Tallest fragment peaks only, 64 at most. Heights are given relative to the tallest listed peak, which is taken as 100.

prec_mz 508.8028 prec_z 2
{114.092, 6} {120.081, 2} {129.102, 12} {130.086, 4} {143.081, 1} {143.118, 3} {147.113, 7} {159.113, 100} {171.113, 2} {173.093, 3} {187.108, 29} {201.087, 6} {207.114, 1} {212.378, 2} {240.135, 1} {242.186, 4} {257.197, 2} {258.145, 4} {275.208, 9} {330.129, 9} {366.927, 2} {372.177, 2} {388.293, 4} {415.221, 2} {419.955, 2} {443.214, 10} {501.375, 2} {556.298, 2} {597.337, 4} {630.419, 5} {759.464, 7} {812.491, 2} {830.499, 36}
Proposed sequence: SVAEEIIKK
How sure: secure
Lower-ranked matches: none
Elemental formula: C45H81N11O15
Monoisotopic mass: 1015.5914 Da
Matched intensity: 92%
Bond coverage: 7 of 8
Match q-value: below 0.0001
Measured neutral mass: 1015.591 Da
Residues whose order the peaks leave open: S1-V2
Peak assignments: 159.11 (a2); 830.50 (y7); 187.11 (b2); 129.10 (y1-H2O); 443.21 (internal AEEI); 275.21 (y2); 330.13 (internal AEE); 759.46 (y6); 147.11 (y1); 201.09 (internal AE); 630.42 (y5); 388.29 (y3); 242.19 (internal IK); 130.09 (y1-NH3); 258.15 (b3); 143.12 (internal VA-CO); 173.09 (internal AE-CO); 501.38 (y4); 372.18 (internal EEI); 171.11 (internal VA); 257.20 (y2-H2O); 812.49 (y7-H2O); 240.14 (b3-H2O)

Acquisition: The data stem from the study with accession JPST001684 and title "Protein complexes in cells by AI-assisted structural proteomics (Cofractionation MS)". The specimen is from Bacillus subtilis subsp. subtilis str. 168. The sample: strain: 168. The digestion used trypsin. MS instrument: Q Exactive.